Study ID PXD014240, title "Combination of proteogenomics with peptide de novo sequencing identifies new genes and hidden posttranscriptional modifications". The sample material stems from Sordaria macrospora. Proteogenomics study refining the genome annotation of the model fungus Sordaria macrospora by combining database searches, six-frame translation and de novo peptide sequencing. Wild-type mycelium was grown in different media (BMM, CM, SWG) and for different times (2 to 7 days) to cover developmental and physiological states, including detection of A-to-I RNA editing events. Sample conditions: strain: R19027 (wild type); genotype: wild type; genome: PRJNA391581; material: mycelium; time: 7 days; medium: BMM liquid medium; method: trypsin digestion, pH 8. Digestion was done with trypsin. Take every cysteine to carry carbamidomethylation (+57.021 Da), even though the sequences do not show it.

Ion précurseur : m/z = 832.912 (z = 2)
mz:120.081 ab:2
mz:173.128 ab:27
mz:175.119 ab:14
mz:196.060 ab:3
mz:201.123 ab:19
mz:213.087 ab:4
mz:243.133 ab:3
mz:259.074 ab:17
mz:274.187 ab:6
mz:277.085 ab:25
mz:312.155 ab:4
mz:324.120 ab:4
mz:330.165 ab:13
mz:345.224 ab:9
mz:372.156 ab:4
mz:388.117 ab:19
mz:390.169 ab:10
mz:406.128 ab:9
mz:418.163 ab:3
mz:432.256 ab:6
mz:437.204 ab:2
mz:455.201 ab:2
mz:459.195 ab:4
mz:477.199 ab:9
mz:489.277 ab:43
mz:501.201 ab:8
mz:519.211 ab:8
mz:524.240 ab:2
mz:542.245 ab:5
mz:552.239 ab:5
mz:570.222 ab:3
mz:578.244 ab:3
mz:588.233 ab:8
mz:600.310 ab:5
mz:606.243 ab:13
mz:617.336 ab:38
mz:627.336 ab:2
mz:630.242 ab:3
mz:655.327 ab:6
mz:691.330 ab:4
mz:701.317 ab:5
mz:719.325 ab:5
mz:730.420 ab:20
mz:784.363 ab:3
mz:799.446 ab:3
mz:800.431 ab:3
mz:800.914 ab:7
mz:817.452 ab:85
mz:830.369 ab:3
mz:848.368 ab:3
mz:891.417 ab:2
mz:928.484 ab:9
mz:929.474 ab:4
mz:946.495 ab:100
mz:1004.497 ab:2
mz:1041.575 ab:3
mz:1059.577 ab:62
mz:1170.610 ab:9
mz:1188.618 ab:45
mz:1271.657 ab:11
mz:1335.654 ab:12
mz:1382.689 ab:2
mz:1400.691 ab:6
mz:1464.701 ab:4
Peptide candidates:
1. SLEM(ox)ELESLQGSAVR | 99%
PTMs: oxidation on M4; Monoisotopic mass: 1663.8087 Da; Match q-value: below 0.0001; Protein match: Septin-type G domain-containing protein (SMACR_02641, A0A8S9A615)
Peak annotations: 175.119 is y_1+, 274.187 is y_2+, 345.224 is y_3+, 432.256 is y_4+, 489.277 is y_5+, 617.336 is y_6+, 730.420 is y_7+, 817.452 is y_8+, 946.495 is y_9+, 1059.577 is y_10+, 1188.618 is y_11+, 1335.654 is y_12+, 1464.701 is y_13+, 201.123 is b_2+, 330.165 is b_3+, 477.199 is b_4+, 606.243 is b_5+, 719.325 is b_6+, 848.368 is b_7+, 600.310 is y_6-NH3+, 799.446 is y_8-H2O+, 800.431 is y_8-NH3+, 928.484 is y_9-H2O+, 929.474 is y_9-NH3+, 1041.575 is y_10-H2O+, 1170.610 is y_11-H2O+, 1271.657 is y_12-CH4SO+, 1400.691 is y_13-CH4SO+, 312.155 is b_3-H2O+, 459.195 is b_4-H2O+, 542.245 is b_5-CH4SO+, 588.233 is b_5-H2O+, 655.327 is b_6-CH4SO+, 701.317 is b_6-H2O+, 173.128 is a_2+, 578.244 is a_5+, 691.330 is a_6+, 800.914 is parent-CH4SO++, 243.133 is int(LE), 259.074 is int(EM(ox)-H2O), 277.085 is int(EM(ox)), 372.156 is int(LEM(ox)-H2O), 388.117 is int(EM(ox)E-H2O), 390.169 is int(LEM(ox)), 406.128 is int(EM(ox)E), 519.211 is int(LEM(ox)E)